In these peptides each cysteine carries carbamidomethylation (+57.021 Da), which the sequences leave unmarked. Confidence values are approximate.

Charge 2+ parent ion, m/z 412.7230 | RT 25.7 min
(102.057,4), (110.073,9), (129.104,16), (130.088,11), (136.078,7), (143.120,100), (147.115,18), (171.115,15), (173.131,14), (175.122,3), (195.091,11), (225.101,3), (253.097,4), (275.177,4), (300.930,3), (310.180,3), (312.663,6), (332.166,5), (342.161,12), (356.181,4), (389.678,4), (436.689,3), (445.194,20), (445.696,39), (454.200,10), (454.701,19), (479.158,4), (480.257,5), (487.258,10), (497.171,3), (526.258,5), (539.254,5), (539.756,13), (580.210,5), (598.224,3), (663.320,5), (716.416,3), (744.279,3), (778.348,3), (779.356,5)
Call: ISHPDAGK
Confidence in the match: confident
PTMs: none
Formula: C35H57N11O12
Calculated monoisotopic mass: 823.4188 Da
Error: +15.3 ppm
Bonds covered: 5 of 7
Cleavage: one end was not made by the enzyme
Ion assignments: {"Imm-H": 110.073, "y1-18": 129.104, "y1-17": 130.088, "y1": 147.115, "a2": 173.131, "y3": 275.177, "y6^2+": 312.663, "y7^2+": 356.181, "y5": 487.258}

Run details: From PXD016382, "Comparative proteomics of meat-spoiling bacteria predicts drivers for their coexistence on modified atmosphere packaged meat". Sample details: material: bacterial cells; medium: meat simulation medium; time: exponential growth phase. Digestion was done with trypsin. How were the spectra acquired? On Q Exactive HF-X, using HCD.